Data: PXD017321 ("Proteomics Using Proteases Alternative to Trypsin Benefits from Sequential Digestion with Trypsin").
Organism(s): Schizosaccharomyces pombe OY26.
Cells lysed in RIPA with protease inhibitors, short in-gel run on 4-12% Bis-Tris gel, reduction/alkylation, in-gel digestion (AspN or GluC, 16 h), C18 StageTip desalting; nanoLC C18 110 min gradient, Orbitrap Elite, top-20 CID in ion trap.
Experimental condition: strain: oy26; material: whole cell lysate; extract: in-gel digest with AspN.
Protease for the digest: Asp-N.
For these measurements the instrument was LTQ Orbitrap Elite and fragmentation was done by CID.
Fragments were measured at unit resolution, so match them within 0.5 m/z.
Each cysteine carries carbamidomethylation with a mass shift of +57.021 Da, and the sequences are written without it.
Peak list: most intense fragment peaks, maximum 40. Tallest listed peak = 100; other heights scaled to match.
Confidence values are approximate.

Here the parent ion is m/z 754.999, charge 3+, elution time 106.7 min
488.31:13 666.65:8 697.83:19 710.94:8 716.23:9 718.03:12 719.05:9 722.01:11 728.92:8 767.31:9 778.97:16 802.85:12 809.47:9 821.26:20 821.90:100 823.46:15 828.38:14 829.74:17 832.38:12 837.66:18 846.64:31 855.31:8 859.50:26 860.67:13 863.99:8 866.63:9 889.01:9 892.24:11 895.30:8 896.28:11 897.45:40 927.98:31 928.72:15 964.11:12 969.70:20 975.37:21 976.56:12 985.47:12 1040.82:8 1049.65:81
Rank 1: DSERIINFPEDDPYYNEF
Est. probability: 90%
PTMs: none
Chemical formula: C102H139N23O36
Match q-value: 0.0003
Taxon: Schizosaccharomyces pombe
Stretches of unproven order: D1-N7, P9-D12, P13-Y14, N16-E17
Explained peaks: b17^2 at 1049.65 | b14^2 at 846.64 | b15^2 at 927.98 | b8 at 975.37 | b7 at 828.38 | b4 or b8^2 at 488.31 | y6 at 832.38 | b8 isotope at 976.56 | b12^2 at 716.23